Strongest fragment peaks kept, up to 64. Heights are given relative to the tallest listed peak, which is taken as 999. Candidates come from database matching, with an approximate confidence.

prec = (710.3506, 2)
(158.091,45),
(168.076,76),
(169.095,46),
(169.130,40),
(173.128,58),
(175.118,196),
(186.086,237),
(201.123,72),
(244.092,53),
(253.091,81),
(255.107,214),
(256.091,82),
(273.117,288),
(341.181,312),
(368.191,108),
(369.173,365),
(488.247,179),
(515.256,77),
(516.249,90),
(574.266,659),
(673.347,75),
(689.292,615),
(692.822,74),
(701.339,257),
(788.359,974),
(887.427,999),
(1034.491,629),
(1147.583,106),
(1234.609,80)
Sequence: QGSIFVVDNGNNR (0.50) / QGSLFVVDNGNNR (0.50)
What each peak is (first sequence): 175.12 = y1 | 574.27 = y5 | 689.29 = y6 | 788.36 = y7 | 887.43 = y8 | 1034.49 = y9 | 1147.58 = y10 | 1234.61 = y11 | 186.09 = b2 | 273.12 = b3 | 168.08 = b2-H2O | 255.11 = b3-H2O | 256.09 = b3-NH3 | 368.19 = b4-H2O | 369.17 = b4-NH3 | 515.26 = b5-H2O | 158.09 = a2 | 701.34 = parent-H2O^2+ | 173.13 = internal SI-CO | 201.12 = internal SI

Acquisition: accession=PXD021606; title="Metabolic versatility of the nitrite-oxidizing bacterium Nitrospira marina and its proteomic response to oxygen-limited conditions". Species sampled: Nitrospira marina Nb-295. Sample details: strain: Nb-295; material: cells. The peptides result from digestion with trypsin. Mass spectrometer: Q Exactive.